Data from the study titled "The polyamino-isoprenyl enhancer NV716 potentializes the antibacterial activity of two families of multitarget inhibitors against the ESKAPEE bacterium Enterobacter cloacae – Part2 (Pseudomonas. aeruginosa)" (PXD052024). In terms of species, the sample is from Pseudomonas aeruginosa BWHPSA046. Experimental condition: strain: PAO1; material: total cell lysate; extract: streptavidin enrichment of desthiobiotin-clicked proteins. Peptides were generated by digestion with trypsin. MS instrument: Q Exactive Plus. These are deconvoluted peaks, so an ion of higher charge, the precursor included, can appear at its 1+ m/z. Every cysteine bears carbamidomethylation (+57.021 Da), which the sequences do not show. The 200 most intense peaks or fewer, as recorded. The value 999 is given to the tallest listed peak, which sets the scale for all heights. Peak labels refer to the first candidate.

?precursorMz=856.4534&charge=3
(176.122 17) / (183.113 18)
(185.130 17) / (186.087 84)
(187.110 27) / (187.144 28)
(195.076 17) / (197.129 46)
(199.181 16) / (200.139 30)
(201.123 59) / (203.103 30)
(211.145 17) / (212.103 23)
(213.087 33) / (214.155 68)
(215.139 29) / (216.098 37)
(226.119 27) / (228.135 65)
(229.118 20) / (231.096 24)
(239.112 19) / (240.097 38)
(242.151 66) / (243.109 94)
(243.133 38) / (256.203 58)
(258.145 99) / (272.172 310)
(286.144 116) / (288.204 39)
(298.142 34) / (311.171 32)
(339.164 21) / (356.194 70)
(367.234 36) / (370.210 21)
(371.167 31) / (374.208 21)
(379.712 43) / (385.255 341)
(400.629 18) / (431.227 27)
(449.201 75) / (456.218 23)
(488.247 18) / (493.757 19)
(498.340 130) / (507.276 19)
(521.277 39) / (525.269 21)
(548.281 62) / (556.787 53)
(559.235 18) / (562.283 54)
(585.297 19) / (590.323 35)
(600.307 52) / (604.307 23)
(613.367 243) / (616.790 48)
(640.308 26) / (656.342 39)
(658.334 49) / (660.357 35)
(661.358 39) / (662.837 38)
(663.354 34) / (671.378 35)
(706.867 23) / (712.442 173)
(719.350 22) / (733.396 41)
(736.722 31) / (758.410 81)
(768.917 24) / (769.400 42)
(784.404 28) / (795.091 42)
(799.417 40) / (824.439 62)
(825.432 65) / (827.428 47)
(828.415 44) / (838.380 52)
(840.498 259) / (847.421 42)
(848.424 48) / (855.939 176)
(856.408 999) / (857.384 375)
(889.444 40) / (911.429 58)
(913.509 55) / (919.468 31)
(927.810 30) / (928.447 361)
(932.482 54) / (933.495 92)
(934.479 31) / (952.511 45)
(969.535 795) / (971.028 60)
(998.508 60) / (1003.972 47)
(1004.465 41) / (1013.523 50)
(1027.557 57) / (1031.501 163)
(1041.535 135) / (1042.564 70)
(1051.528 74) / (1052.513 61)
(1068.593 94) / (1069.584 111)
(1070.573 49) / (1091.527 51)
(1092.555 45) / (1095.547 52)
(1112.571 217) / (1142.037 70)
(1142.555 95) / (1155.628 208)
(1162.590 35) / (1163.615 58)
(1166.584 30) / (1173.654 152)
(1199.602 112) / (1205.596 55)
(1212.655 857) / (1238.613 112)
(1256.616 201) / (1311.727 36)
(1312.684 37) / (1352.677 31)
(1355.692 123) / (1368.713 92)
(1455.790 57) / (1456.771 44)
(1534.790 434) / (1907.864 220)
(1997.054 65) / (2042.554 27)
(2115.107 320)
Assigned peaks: 272.17 is y2, 385.26 is y3, 498.34 is y4, 613.37 is y5, 712.44 is y6, 840.50 is y7, 969.54 is y8, 1068.59 is y9, 1155.63 is y10, 1212.66 is y11, 1311.73 is y12, 1455.79 is y14, 928.45 is b7, 1041.54 is b8, 521.28 is b8++, 1112.57 is b9, 556.79 is b9++, 1199.60 is b10, 600.31 is b10++, 1256.62 is b11, 1355.69 is b12, 706.87 is b13++, 952.51 is y8-NH3, 911.43 is b7-NH3, 456.22 is b7-NH3++, 1095.55 is b9-NH3, 548.28 is b9-NH3++, 1238.61 is b11-H2O, 919.47 is b17-H2O++, 185.13 is int(LA), 187.11 is int(SV), 200.14 is int(QV-CO), 201.12 is int(DL-CO), 211.15 is int(LP), 215.14 is int(IE-CO), 216.10 is int(ASG), 228.14 is int(QV), 229.12 is int(DL), 243.13 is int(IE)
Top hit: ERIEK(carb)NDLASGVGSVEQVDILPR
Conf.: 0.90
Alternative assignments: none
PTMs: carbamylation on K5
Calculated mass: 2566.3351 Da
Intensity explained: 43%
Backbone bonds with an ion: 15 of 22
Species: Pseudomonas aeruginosa
Precursor neutral mass: 2566.338 Da
Residues whose order the peaks leave open: E1-D7, P22-R23